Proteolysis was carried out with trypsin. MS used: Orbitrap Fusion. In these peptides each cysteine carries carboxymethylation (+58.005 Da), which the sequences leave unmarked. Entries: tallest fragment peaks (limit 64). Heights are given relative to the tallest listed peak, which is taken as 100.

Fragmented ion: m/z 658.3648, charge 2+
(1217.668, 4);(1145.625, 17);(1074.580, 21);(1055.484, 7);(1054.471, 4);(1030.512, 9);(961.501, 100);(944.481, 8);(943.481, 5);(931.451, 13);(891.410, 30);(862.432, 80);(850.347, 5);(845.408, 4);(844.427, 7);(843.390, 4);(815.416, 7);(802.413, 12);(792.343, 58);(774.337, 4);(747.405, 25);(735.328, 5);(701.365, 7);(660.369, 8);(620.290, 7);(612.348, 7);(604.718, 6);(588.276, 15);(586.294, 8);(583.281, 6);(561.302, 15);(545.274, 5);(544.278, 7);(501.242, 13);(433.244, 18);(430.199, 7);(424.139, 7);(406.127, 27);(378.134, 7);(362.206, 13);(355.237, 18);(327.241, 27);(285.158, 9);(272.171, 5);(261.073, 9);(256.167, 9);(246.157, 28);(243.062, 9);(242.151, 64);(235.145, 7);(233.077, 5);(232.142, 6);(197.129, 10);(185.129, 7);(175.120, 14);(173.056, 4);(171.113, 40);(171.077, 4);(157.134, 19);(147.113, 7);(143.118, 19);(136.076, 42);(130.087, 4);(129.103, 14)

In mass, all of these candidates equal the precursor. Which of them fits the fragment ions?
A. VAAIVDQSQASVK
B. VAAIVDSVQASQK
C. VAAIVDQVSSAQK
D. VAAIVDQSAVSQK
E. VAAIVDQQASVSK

B (VAAIVDSVQASQK).

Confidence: secure
Assigned peaks: y1-H2O 129.103, y1-NH3 130.087, a2 143.118, y1 147.113, int(AI-CO) 157.134, b2 171.113, int(AI) 185.129, b3 242.151, int(AAI) 256.167, a4 327.241, b4 355.237, y3 362.206, int(DSVQ) 430.199, y4 433.244, y5-NH3 544.278, y5 561.302, y6 660.369, y7 747.405, y8-H2O 844.427, y8-NH3 845.408, y8 862.432, y9-H2O 943.481, y9-NH3 944.481, y9 961.501, y10 1074.580, y11 1145.625